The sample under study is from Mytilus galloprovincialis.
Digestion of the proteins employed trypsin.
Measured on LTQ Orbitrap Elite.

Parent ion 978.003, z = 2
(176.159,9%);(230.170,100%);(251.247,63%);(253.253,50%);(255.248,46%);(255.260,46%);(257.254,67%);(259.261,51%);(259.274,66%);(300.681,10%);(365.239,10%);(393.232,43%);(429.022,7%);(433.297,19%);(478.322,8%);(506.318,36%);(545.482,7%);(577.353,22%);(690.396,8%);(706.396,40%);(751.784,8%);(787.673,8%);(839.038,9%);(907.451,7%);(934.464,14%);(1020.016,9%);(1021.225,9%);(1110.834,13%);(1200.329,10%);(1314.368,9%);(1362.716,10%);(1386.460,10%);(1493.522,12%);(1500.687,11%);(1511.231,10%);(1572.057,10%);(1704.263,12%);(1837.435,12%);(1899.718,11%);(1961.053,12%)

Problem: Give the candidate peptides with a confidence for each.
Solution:
  (+229.16)-YLAEVTDEDGAEGK(+229.16)	99%

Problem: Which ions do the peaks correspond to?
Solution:
y2: 433.297
y5: 690.396
y7: 934.464
b1: 393.232
b2: 506.318
b3: 577.353
b4: 706.396
a1: 365.239
a2: 478.322
whole tag: 230.170